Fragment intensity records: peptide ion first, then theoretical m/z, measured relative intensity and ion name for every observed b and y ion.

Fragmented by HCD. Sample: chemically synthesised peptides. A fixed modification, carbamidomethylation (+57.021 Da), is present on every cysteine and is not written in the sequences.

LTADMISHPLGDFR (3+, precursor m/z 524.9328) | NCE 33
175.119 Th, 70 [y1]; 215.139 Th, 270 [b2]; 322.187 Th, 999 [y2]; 352.690 Th, 60 [y6^2]; 401.203 Th, 20 [b4]
421.219 Th, 110 [y7^2]; 437.214 Th, 20 [y3]; 464.735 Th, 100 [y8^2]; 494.236 Th, 70 [y4]; 521.277 Th, 80 [y9^2]
532.244 Th, 20 [b5]; 586.798 Th, 140 [y10^2]; 607.320 Th, 60 [y5]; 644.311 Th, 170 [y11^2]; 679.830 Th, 360 [y12^2]
704.373 Th, 789 [y6]; 730.354 Th, 210 [y13^2]; 841.432 Th, 140 [y7]; 928.464 Th, 290 [y8]; 1041.548 Th, 50 [y9]
1172.588 Th, 10 [y10]

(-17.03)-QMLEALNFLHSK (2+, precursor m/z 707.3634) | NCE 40
147.113 Th, 70 [y1]; 234.145 Th, 340 [y2]; 243.080 Th, 110 [b2]; 356.164 Th, 789 [b3]; 371.204 Th, 999 [y3]
373.203 Th, 10 [y6^2]; 429.745 Th, 20 [y7^2]; 484.288 Th, 280 [y4]; 485.206 Th, 380 [b4]; 556.244 Th, 180 [b5]
631.356 Th, 210 [y5]; 669.328 Th, 30 [b6]; 745.399 Th, 360 [y6]; 858.483 Th, 260 [y7]; 929.520 Th, 260 [y8]
1058.563 Th, 110 [y9]; 1171.647 Th, 10 [y10]

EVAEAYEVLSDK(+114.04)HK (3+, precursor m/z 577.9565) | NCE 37
147.113 Th, 90 [y1]; 229.118 Th, 330 [b2]; 284.172 Th, 310 [y2]; 300.155 Th, 60 [b3]; 364.688 Th, 80 [y5^2]
421.230 Th, 140 [y6^2]; 429.198 Th, 30 [b4]; 470.764 Th, 100 [y7^2]; 500.235 Th, 50 [b5]; 526.310 Th, 460 [y3]
535.285 Th, 140 [y8^2]; 616.817 Th, 130 [y9^2]; 641.337 Th, 200 [y4]; 652.336 Th, 110 [y10^2]; 663.298 Th, 40 [b6]
728.369 Th, 999 [y5]; 752.376 Th, 30 [y12^2]; 841.453 Th, 989 [y6]; 940.521 Th, 529 [y7]; 1069.564 Th, 350 [y8]
1232.627 Th, 90 [y9]

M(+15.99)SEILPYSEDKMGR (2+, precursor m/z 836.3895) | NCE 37
175.119 Th, 60 [y1]; 232.140 Th, 30 [y2]; 235.075 Th, 500 [b2]; 363.181 Th, 40 [y3]; 364.117 Th, 589 [b3]
477.201 Th, 150 [b4]; 491.276 Th, 300 [y4]; 541.750 Th, 60 [y9^2]; 606.303 Th, 70 [y5]; 822.377 Th, 100 [y7]
985.441 Th, 100 [y8]; 1082.494 Th, 999 [y9]; 1195.578 Th, 260 [y10]; 1308.662 Th, 80 [y11]

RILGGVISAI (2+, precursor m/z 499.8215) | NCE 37
132.102 Th, 370 [y1]; 203.139 Th, 290 [y2]; 249.163 Th, 20 [b5^2]; 290.171 Th, 40 [y3]; 383.277 Th, 30 [b3]
398.756 Th, 30 [b8^2]; 440.298 Th, 20 [b4]; 497.319 Th, 310 [b5]; 596.388 Th, 999 [b6]; 709.472 Th, 230 [b7]
796.504 Th, 210 [b8]; 867.541 Th, 90 [b9]

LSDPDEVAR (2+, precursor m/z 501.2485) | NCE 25
175.119 Th, 20 [y1]; 201.123 Th, 290 [b2]; 246.156 Th, 40 [y2]; 316.150 Th, 190 [b3]; 343.677 Th, 390 [y6^2]
345.224 Th, 40 [y3]; 401.190 Th, 340 [y7^2]; 444.707 Th, 10 [y8^2]; 474.267 Th, 60 [y4]; 589.294 Th, 80 [y5]
686.347 Th, 999 [y6]; 801.374 Th, 559 [y7]; 888.406 Th, 410 [y8]

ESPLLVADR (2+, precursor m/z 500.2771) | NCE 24
175.119 Th, 30 [y1]; 217.082 Th, 50 [b2]; 290.146 Th, 20 [y2]; 361.183 Th, 300 [y3]; 392.240 Th, 999 [y7^2]
427.219 Th, 20 [b4]; 435.756 Th, 30 [y8^2]; 460.251 Th, 380 [y4]; 540.303 Th, 30 [b5]; 573.336 Th, 250 [y5]
686.420 Th, 60 [y6]; 783.472 Th, 140 [y7]

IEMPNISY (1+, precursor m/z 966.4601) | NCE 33
182.081 Th, 50 [y1]; 243.134 Th, 779 [b2]; 269.113 Th, 150 [y2]; 374.174 Th, 190 [b3]; 382.197 Th, 80 [y3]
496.240 Th, 30 [y4]; 585.270 Th, 250 [b5]; 593.293 Th, 999 [y5]; 698.354 Th, 230 [b6]; 724.333 Th, 230 [y6]
785.386 Th, 40 [b7]

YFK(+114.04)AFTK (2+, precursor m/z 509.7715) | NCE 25
147.113 Th, 180 [y1]; 248.160 Th, 100 [y2]; 311.139 Th, 230 [b2]; 354.706 Th, 50 [y5^2]; 395.229 Th, 100 [y3]
428.240 Th, 170 [y6^2]; 466.266 Th, 290 [y4]; 553.277 Th, 150 [b3]; 708.404 Th, 999 [y5]; 771.382 Th, 60 [b5]
855.472 Th, 340 [y6]; 872.430 Th, 90 [b6]

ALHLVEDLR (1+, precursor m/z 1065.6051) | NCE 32
175.119 Th, 140 [y1]; 288.203 Th, 999 [y2]; 322.187 Th, 90 [b3]; 403.230 Th, 140 [y3]; 435.271 Th, 100 [b4]
534.340 Th, 90 [b5]; 663.382 Th, 30 [b6]; 744.425 Th, 20 [y6]; 778.409 Th, 150 [b7]; 881.484 Th, 50 [y7]
891.493 Th, 190 [b8]

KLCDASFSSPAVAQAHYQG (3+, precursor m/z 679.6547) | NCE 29
204.098 Th, 60 [y2]; 367.161 Th, 140 [y3]; 402.217 Th, 70 [b3]; 455.210 Th, 100 [b8^2]; 504.220 Th, 290 [y4]
517.244 Th, 70 [b4]; 521.259 Th, 829 [y10^2]; 564.775 Th, 130 [y11^2]; 575.257 Th, 260 [y5]; 582.771 Th, 130 [b11^2]
588.281 Th, 140 [b5]; 675.313 Th, 420 [b6]; 703.316 Th, 330 [y6]; 774.353 Th, 999 [y7]; 822.381 Th, 330 [b7]
873.421 Th, 559 [y8]; 909.413 Th, 190 [b8]; 944.458 Th, 280 [y9]; 996.445 Th, 599 [b9]; 1041.511 Th, 470 [y10]
1164.535 Th, 250 [b11]